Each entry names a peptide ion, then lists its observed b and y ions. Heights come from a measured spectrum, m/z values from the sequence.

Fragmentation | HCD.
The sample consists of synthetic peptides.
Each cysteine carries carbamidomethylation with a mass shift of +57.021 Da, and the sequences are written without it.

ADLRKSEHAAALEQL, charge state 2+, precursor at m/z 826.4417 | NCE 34
	1392.723 | 15 b(13)
	1263.680 | 9 b(12)
	1150.596 | 16 b(11)
	1079.559 | 13 b(10)
	1008.522 | 15 b(9)
	937.485 | 16 b(8)
	852.457 | 3 y(8)
	800.426 | 11 b(7)
	760.894 | 22 b(14)^2
	733.410 | 11 y(13)^2
	696.865 | 41 b(13)^2
	671.383 | 2 b(6)
	632.344 | 56 b(12)^2
	584.352 | 3 b(5)
	575.802 | 100 b(11)^2
	573.324 | 1 y(5)
	540.283 | 60 b(10)^2
	504.765 | 26 b(9)^2
	502.287 | 2 y(4)
	469.246 | 8 b(8)^2
	456.257 | 8 b(4)
	389.203 | 5 y(3)
	260.160 | 20 y(2)
	187.071 | 1 b(2)
	132.102 | 4 y(1)

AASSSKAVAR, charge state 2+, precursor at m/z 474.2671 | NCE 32
	805.453 | 85 y(8)
	718.421 | 43 y(7)
	631.389 | 65 y(6)
	544.357 | 35 y(5)
	438.749 | 67 y(9)^2
	416.262 | 84 y(4)
	403.230 | 100 y(8)^2
	359.714 | 20 y(7)^2
	345.224 | 24 y(3)
	316.198 | 13 y(6)^2
	230.114 | 18 b(3)
	175.119 | 65 y(1)
	143.081 | 34 b(2)

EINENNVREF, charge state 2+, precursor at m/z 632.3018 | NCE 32
	1021.470 | 100 y(8)
	907.427 | 41 y(7)
	778.384 | 63 y(6)
	664.341 | 29 y(5)
	550.298 | 22 y(4)
	451.230 | 45 y(3)
	357.177 | 5 b(3)
	243.134 | 10 b(2)
	166.086 | 7 y(1)

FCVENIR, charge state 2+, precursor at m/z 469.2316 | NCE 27
	790.388 | 30 y(6)
	630.357 | 100 y(5)
	531.289 | 35 y(4)
	407.175 | 2 b(3)
	402.246 | 8 y(3)
	395.697 | 16 y(6)^2
	308.106 | 30 b(2)
	288.203 | 2 y(2)
	175.119 | 3 y(1)

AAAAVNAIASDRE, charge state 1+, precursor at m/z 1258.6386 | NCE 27
	1111.585 | 26 b(12)
	761.379 | 6 y(7)
	753.425 | 5 b(9)
	682.388 | 10 b(8)
	577.258 | 7 y(5)
	569.304 | 16 b(7)
	384.224 | 5 b(5)
	304.162 | 100 y(2)
	285.156 | 7 b(4)

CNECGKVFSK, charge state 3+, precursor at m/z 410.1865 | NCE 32
	954.471 | 4 y(8)
	848.339 | 4 b(7)
	825.429 | 23 y(7)
	665.398 | 38 y(6)
	608.377 | 4 y(5)
	534.761 | 18 y(9)^2
	480.282 | 63 y(4)
	477.739 | 19 y(8)^2
	413.218 | 37 y(7)^2
	404.123 | 26 b(3)
	381.213 | 90 y(3)
	333.203 | 21 y(6)^2
	275.081 | 19 b(2)
	240.644 | 4 y(4)^2
	234.145 | 100 y(2)
	191.110 | 2 y(3)^2
	147.113 | 71 y(1)

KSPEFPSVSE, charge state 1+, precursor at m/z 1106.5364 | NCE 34
	978.441 | 4 y(9)
	959.483 | 5 b(9)
	891.409 | 30 y(8)
	872.451 | 16 b(8)
	773.383 | 5 b(7)
	686.351 | 4 b(6)
	665.314 | 39 y(6)
	589.298 | 36 b(5)
	518.246 | 100 y(5)
	442.230 | 8 b(4)
	421.193 | 4 y(4)
	334.161 | 7 y(3)
	313.187 | 3 b(3)
	235.092 | 10 y(2)
	216.134 | 5 b(2)
	148.060 | 1 y(1)

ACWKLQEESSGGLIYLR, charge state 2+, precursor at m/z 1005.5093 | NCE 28
	1592.864 | 11 y(14)
	1559.752 | 10 b(14)
	1464.769 | 100 y(13)
	1446.668 | 5 b(13)
	1351.685 | 88 y(12)
	1223.627 | 76 y(11)
	1219.541 | 5 b(10)
	1132.509 | 5 b(9)
	1094.584 | 59 y(10)
	1045.477 | 13 b(8)
	969.991 | 10 y(16)^2
	965.541 | 59 y(9)
	916.435 | 29 b(7)
	889.975 | 71 y(15)^2
	878.509 | 27 y(8)
	861.911 | 3 b(15)^2
	796.936 | 52 y(14)^2
	791.477 | 22 y(7)
	787.392 | 41 b(6)
	734.456 | 9 y(6)
	676.346 | 4 y(12)^2
	659.333 | 72 b(5)
	564.350 | 17 y(4)
	546.249 | 18 b(4)
	451.266 | 41 y(3)
	418.154 | 36 b(3)
	288.203 | 13 y(2)
	232.075 | 45 b(2)
	175.119 | 29 y(1)

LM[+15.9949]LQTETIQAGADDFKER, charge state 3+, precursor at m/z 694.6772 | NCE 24
	1136.533 | 6 y(10)
	1008.474 | 10 y(9)
	984.970 | 5 y(17)^2
	946.491 | 2 b(8)
	937.437 | 11 y(8)
	911.453 | 100 y(16)^2
	880.416 | 2 y(7)
	854.910 | 28 y(15)^2
	833.407 | 4 b(7)
	809.379 | 3 y(6)
	790.881 | 31 y(14)^2
	740.357 | 8 y(13)^2
	732.360 | 2 b(6)
	694.352 | 9 y(5)
	675.836 | 6 y(12)^2
	625.312 | 3 y(11)^2
	603.317 | 2 b(5)
	579.325 | 2 y(4)
	568.770 | 5 y(10)^2
	504.741 | 4 y(9)^2
	502.269 | 5 b(4)
	469.222 | 3 y(8)^2
	374.211 | 9 b(3)
	290.166 | 1 y(4)^2
	261.127 | 30 b(2)
	175.119 | 2 y(1)

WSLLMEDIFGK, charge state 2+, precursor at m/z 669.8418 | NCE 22
	1192.571 | 1 b(10)
	1152.597 | 34 y(10)
	1135.549 | 5 b(9)
	1065.565 | 75 y(9)
	988.481 | 4 b(8)
	952.481 | 77 y(8)
	875.397 | 6 b(7)
	839.397 | 100 y(7)
	760.370 | 3 b(6)
	708.356 | 42 y(6)
	631.327 | 9 b(5)
	579.314 | 14 y(5)
	576.802 | 1 y(10)^2
	533.286 | 15 y(9)^2
	500.287 | 28 b(4)
	476.744 | 1 y(8)^2
	464.287 | 8 y(4)
	387.203 | 32 b(3)
	351.203 | 21 y(3)
	274.119 | 59 b(2)
	204.134 | 20 y(2)
	147.113 | 4 y(1)

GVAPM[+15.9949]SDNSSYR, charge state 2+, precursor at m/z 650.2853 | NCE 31
	1143.474 | 1 y(10)
	1072.436 | 11 y(9)
	975.384 | 4 y(8)
	828.348 | 10 y(7)
	741.316 | 2 y(6)
	626.289 | 3 y(5)
	572.240 | 18 y(10)^2
	536.722 | 100 y(9)^2
	512.246 | 1 y(4)
	488.195 | 2 y(8)^2
	228.134 | 4 b(3)
	157.097 | 9 b(2)